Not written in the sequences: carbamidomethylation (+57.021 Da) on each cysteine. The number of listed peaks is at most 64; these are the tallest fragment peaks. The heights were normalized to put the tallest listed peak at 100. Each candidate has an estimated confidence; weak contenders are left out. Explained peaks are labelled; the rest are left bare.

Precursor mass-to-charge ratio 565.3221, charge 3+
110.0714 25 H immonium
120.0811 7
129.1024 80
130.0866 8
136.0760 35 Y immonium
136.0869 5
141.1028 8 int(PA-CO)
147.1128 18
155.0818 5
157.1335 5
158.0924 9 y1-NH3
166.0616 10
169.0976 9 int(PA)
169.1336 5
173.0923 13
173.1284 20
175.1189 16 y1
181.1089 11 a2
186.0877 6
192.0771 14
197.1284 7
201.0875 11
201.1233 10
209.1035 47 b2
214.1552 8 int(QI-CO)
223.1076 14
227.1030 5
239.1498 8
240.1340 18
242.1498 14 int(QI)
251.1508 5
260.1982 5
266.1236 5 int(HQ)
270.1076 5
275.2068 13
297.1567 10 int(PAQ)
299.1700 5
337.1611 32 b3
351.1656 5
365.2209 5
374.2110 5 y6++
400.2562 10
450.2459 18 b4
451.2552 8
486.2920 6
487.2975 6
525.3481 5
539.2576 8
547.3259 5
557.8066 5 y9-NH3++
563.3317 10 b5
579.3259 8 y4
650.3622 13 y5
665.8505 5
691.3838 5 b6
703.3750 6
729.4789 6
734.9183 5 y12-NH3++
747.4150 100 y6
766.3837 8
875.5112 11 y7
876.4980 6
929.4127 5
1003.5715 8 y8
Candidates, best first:
1. AHQILQQKPAQYLR | 0.99
Modified residues: none; Precursor error: +1.2 ppm; Bond coverage: 10 of 13

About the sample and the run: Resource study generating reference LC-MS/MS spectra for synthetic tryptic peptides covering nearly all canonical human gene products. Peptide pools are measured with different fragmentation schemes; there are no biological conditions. Sample details: run type: standard. The peptide ions were fragmented by HCD. These are synthetic peptides, not a digest.